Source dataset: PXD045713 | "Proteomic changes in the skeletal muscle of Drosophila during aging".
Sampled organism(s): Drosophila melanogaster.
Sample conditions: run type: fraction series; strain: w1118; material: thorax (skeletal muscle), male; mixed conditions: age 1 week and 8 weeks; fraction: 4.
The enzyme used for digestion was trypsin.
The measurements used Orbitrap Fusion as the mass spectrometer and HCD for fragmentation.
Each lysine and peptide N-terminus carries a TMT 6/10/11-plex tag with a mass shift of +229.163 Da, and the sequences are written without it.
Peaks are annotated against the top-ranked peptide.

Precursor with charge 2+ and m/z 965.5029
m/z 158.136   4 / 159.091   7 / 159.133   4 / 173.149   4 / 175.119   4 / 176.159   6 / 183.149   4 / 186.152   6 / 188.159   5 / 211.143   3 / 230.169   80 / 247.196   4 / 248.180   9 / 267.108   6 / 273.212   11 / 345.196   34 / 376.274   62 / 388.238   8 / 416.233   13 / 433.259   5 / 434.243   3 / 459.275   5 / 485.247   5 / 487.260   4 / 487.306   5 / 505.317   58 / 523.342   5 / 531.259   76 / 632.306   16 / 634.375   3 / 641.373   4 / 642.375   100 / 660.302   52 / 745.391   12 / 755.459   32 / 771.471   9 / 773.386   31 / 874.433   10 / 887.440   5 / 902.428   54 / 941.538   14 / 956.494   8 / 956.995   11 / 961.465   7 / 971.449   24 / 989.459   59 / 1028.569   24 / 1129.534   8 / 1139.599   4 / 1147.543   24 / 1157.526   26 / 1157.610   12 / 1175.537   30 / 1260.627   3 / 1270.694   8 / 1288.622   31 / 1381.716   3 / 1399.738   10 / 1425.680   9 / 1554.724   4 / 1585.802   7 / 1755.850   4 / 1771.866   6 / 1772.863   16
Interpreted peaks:
- 159.091: imm. W
- 230.169: intact tag
- 267.108: internal-HE
- 345.196: b1
- 376.274: y1
- 388.238: a2
- 416.233: b2
- 487.306: y2-18
- 505.317: y2
- 531.259: b3
- 632.306: a4
- 642.375: y3
- 660.302: b4
- 745.391: a5
- 755.459: y4
- 773.386: b5
- 874.433: a6
- 902.428: b6
- 941.538: y5
- 956.494: p-18^2
- 956.995: p-18^2 iso1
- 961.465: a7
- 971.449: b7-18
- 989.459: b7
- 1028.569: y6
- 1139.599: y7-18
- 1147.543: a8
- 1157.526: b8-18
- 1157.610: y7
- 1175.537: b8
- 1260.627: a9
- 1270.694: y8
- 1288.622: b9
- 1381.716: y9-18
- 1399.738: y9
- 1425.680: b10
- 1554.724: b11
- 1585.802: y11
Candidate sequences: {"DADELESWIHEK": "99%"}
Modifications: only the fixed ones; Mass error: +1.4 ppm; Explained intensity: 87%; Bond coverage: 11 of 11; Protein's organism: Drosophila melanogaster; Observed mass: 1928.991 Da; Order not fixed by the main ion series: none